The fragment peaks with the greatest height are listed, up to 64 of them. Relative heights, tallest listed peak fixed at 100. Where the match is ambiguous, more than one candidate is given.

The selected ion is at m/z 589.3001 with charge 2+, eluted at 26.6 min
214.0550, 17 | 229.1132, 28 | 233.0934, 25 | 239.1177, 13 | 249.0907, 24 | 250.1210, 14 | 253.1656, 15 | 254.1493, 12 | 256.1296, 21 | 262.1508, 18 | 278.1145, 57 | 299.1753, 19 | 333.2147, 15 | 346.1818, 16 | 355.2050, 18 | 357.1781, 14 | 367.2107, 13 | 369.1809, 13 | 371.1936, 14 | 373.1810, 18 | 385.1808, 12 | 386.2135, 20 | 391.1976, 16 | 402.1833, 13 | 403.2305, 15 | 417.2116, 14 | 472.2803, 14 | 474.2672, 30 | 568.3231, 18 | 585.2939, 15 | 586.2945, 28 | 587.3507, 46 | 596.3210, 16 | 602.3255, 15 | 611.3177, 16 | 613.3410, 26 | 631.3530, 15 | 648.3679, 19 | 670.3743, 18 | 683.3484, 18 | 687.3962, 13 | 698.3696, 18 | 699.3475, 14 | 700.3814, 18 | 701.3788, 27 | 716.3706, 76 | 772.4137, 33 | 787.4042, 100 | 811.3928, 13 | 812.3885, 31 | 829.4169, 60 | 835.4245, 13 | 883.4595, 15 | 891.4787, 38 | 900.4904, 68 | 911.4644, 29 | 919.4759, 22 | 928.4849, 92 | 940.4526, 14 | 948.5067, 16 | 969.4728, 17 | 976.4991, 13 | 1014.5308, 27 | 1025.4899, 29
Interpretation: YNLANQAVER [firm, 99%]
Mods: none
Precursor mass error: -2.6 ppm
Cleavages seen: 7 of 9
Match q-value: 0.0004
Neutral mass: 1176.586 Da
Order taken from the database: V8-R10
Peak labels:
- 787.4042: y7
- 716.3706: y6
- 900.4904: y8
- 278.1145: b2
- 474.2672: y4
- 1014.5308: y9
- 391.1976: b3
- 602.3255: y5
- 403.2305: y3
- 585.2939: y5-NH3
- 883.4595: y8-NH3
- 699.3475: y6-NH3
- 250.1210: a2
- 385.1808: internal-ANQA

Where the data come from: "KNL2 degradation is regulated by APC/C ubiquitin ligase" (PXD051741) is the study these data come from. The sample analysed here came from Arabidopsis thaliana. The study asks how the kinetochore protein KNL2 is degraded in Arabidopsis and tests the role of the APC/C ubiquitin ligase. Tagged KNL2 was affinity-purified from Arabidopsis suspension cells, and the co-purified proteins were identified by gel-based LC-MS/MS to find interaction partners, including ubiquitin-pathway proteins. Experimental condition: extract: IgG bead affinity purification, in-gel tryptic digest. The proteins were cleaved with trypsin. Instrument used: maXis.